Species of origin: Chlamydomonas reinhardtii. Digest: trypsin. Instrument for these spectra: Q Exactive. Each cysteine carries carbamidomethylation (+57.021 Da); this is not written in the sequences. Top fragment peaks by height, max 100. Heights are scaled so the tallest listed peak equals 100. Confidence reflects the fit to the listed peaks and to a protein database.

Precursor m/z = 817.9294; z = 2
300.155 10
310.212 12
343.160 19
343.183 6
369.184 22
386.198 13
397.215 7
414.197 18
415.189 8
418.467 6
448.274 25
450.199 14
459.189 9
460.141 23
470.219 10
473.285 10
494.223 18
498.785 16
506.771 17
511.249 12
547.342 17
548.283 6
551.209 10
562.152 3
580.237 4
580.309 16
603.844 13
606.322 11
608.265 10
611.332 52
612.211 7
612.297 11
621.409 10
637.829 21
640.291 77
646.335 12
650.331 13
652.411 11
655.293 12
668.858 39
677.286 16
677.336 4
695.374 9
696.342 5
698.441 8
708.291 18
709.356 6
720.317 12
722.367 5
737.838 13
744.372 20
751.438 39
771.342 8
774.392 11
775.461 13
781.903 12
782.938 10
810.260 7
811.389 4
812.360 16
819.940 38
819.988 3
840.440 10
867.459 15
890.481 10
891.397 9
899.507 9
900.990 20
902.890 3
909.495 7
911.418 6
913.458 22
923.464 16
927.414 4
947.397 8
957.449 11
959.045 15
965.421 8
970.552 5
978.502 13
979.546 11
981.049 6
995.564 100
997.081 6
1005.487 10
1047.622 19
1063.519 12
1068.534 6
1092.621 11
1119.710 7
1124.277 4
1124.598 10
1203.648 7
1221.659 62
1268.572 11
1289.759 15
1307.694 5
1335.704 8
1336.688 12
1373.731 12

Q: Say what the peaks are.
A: 448.274 [y4], 547.342 [y5 +V], 751.438 [y7 +GF], 995.564 [y9 +PF], 1124.598 [y10 +E], 1221.659 [y11 +P], 611.332 [y11++], 1335.704 [y12 +N], 300.155 [b3 +ALD], 414.197 [b4 +N], 511.249 [b5 +P], 640.291 [b6 +E], 1203.648 [y11-H2O], 494.223 [b5-NH3], 720.317 [b7-NH3], 612.297 [a6], 343.160 [internal LDN], 548.283 [internal PFGFV]

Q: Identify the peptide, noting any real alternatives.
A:
1) ALDNPEPFGFVTSLK (0.99)